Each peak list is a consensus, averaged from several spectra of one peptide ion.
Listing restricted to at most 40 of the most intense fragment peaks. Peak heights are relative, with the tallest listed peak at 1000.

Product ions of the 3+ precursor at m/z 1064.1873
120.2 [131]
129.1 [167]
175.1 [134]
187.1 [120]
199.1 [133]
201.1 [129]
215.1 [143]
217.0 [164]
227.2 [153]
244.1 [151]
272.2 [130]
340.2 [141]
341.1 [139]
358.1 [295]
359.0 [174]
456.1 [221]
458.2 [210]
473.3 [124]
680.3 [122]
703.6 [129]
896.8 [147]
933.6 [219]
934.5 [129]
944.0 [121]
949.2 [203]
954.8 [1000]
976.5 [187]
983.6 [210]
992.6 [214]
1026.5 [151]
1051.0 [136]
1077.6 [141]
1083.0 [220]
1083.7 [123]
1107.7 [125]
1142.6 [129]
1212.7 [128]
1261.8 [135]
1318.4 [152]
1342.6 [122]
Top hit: TDLPENDQLNVAFVDIGHASM[Oxidation]QVSVVGYR - 0.90
Modifications: oxidation on M21 | Intensity explained: 37% | Bond coverage: 9 of 28 | Stretches of unproven order: T1-D2, P4-E5, N6-L9, N10-V11, A12-H18, A19-M21, Q22-V23, S24-Y28
Assignments:
120.2 [131] imm. F
129.1 [167] unknown
175.1 [134] y1
187.1 [120] unknown
199.1 [133] b2-H2O
201.1 [129] unknown
215.1 [143] unknown
217.0 [164] b2
227.2 [153] unknown
244.1 [151] unknown
272.2 [130] unknown
340.2 [141] unknown
341.1 [139] unknown
358.1 [295] unknown
359.0 [174] unknown
456.1 [221] unknown
458.2 [210] unknown
473.3 [124] unknown
680.3 [122] y6
703.6 [129] unknown
896.8 [147] unknown
933.6 [219] unknown
934.5 [129] unknown
944.0 [121] unknown
949.2 [203] unknown
954.8 [1000] y26^3+
976.5 [187] y18^2+
983.6 [210] unknown
992.6 [214] unknown
1026.5 [151] b9
1051.0 [136] unknown
1077.6 [141] unknown
1083.0 [220] y20^2+
1083.7 [123] unknown
1107.7 [125] unknown
1142.6 [129] b21^2+
1212.7 [128] y11
1261.8 [135] unknown
1318.4 [152] y24^2+
1342.6 [122] unknown

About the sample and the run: The sample was sourced from Zea mays. The peptide ions were fragmented by HCD. Fragment tolerance: 0.5 m/z.